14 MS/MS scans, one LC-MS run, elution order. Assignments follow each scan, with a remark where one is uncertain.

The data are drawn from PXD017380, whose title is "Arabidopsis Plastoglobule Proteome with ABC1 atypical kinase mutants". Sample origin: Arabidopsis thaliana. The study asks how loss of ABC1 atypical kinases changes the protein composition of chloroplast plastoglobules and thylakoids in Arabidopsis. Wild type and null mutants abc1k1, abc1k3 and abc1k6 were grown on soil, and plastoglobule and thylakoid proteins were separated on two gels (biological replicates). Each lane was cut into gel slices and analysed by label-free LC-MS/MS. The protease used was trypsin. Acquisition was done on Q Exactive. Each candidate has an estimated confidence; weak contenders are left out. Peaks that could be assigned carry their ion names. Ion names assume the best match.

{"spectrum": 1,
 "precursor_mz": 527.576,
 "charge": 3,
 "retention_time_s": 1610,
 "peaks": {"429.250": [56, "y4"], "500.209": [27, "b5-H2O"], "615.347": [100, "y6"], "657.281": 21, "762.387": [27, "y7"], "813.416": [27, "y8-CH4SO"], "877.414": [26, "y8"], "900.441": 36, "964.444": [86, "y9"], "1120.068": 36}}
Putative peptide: SLDSDVSDM[Oxidation]SVNAPK, fairly high

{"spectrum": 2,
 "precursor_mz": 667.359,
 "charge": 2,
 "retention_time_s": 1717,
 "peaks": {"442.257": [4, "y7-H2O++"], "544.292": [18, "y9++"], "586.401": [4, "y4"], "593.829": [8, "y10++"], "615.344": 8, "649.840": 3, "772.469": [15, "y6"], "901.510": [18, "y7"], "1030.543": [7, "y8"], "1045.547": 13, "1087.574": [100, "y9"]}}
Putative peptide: FVGEEGEK[Carbamidomethyl]LLR, medium

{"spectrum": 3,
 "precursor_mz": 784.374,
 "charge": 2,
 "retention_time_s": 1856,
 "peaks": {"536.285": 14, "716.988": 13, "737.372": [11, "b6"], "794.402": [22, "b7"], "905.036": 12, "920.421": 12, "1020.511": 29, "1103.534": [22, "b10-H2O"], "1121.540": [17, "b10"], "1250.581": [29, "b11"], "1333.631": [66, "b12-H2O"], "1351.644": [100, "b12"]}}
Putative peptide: HVLWSNGPETETPT, fairly high

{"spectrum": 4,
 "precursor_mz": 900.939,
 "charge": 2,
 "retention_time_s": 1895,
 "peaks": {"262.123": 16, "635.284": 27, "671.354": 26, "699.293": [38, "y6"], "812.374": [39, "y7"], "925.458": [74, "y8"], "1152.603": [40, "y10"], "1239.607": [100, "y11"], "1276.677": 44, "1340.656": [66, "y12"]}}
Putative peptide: GAANFTSQVIIMNHP[Oxidation]GQ, low; alternatively GAANFTSQVIIM[Oxidation]NHPGQ, very low
Too few site-determining ions to place the modification firmly.

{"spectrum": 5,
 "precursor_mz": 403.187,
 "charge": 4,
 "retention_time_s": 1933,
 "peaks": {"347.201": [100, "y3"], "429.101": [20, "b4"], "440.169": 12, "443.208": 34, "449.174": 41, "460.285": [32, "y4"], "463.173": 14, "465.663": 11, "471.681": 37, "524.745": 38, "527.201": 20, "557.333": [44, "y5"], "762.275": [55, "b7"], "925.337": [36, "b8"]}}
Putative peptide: AGEM[Oxidation]LYGYQPLATR with an aluminium ion in place of three protons (+23.958 Da); the site is not settled, low

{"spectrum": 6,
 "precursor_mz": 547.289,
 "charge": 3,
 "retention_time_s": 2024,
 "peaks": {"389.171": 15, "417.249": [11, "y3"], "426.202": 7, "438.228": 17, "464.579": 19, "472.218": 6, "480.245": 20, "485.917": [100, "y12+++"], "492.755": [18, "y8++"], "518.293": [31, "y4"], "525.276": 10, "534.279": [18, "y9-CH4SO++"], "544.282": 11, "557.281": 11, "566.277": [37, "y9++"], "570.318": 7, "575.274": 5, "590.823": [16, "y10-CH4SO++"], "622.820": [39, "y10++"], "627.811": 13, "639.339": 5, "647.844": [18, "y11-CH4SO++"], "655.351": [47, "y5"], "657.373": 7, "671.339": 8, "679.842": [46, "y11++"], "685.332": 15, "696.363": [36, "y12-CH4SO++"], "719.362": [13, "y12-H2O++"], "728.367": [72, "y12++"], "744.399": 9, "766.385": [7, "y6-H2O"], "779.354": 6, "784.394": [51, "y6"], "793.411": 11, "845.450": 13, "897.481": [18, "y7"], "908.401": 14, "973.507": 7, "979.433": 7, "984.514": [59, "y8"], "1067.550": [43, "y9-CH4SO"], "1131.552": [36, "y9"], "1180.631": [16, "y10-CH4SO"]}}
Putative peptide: IAPNIM[Oxidation]SIEHTLER, high

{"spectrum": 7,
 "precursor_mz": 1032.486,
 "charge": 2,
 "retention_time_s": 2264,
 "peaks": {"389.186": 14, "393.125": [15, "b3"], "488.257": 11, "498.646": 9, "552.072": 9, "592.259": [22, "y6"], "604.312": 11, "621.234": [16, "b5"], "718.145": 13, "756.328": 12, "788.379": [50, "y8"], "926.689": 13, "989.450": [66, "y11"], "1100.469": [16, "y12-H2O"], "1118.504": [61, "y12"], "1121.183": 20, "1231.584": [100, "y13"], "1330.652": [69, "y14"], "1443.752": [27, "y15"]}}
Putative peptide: MNM[Oxidation]LDLVLEGGSPVGTDN[Deamidated]GK, low; alternatively M[Oxidation]NMLDLVLEGGSPVGTDN[Deamidated]GK, very low
Too few site-determining ions to place the modification firmly.

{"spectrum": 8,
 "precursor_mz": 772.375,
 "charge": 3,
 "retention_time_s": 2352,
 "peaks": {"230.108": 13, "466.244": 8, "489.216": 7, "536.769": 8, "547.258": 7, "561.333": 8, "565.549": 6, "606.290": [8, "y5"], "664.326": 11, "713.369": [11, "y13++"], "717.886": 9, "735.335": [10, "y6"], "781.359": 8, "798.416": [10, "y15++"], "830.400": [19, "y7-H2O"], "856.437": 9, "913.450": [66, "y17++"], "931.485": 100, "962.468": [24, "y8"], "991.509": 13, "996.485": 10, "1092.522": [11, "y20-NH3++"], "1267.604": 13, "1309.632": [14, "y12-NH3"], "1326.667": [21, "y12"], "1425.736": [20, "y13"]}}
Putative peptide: GGDFIDDGLVGGIHNIEGGW[Dioxidation]VR, very low

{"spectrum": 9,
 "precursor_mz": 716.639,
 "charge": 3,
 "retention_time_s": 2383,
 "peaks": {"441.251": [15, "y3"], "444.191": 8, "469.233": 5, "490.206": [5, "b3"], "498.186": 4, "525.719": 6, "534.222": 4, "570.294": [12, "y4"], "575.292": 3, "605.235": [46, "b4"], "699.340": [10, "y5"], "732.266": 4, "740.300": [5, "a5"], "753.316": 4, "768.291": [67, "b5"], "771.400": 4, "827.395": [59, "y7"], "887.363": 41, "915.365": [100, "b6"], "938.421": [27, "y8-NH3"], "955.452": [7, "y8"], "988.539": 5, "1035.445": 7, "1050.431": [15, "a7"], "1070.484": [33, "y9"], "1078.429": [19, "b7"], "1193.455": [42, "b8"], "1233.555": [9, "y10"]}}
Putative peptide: DRW[Dioxidation]DYFYDQGAEEFFK, fairly high

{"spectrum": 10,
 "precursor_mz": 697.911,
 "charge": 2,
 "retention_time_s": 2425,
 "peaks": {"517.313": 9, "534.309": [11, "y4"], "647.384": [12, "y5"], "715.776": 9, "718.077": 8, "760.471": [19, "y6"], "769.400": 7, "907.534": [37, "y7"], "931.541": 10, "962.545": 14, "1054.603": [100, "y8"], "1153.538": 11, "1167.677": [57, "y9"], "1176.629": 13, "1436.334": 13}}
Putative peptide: NLLFFLLK[Carbamidomethyl]SSR, medium

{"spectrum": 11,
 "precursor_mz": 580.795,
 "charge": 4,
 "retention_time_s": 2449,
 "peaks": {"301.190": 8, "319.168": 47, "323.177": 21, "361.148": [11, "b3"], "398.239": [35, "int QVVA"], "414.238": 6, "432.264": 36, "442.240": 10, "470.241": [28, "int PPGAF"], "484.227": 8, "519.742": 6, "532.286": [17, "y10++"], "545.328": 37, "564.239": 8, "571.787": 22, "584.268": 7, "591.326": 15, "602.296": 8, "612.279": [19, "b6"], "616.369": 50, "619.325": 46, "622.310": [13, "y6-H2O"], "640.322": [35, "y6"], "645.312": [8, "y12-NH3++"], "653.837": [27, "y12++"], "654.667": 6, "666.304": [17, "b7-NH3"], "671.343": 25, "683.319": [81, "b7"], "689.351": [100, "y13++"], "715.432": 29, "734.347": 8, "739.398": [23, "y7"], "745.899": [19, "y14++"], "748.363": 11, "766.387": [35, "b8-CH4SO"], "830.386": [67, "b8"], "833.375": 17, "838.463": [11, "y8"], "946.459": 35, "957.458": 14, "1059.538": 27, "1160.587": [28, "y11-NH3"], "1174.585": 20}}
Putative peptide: VNM[Oxidation]PPGAFIAENPQVVALLDGK, carrying an aluminium ion in place of three protons (+23.958 Da) at an undetermined site, very low; alternatively VNMPP[Oxidation]GAFIAENPQVVALLDGK with an aluminium ion in place of three protons (+23.958 Da) (unlocalised), very low
Too few site-determining ions to place the modification firmly.

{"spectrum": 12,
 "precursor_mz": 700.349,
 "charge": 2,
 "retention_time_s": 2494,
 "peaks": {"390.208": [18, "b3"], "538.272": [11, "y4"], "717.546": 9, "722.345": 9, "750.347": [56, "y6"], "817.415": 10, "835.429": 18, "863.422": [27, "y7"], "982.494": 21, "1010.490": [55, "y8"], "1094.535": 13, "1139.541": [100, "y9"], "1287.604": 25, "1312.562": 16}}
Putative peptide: IFEFLS[Formyl]PEFSR, low; alternatively IFEFLSPEFS[Formyl]R, very low
Too few site-determining ions to place the modification firmly.

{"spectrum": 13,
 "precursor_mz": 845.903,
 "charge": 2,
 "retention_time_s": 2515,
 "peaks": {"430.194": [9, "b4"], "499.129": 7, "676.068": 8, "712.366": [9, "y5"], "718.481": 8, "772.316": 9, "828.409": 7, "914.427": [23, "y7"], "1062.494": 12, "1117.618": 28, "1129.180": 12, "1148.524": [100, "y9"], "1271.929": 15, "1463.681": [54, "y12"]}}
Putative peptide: NLDSISFSDW[Dioxidation]FLSK, very low

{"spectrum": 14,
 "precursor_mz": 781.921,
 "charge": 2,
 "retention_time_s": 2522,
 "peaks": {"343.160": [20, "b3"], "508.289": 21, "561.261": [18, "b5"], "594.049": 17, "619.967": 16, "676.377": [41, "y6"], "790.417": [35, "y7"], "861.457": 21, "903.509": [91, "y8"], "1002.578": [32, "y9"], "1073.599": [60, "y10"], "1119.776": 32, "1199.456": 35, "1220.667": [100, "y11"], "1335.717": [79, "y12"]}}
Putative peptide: NLDFAVINP[Oxidation]AFLGR, low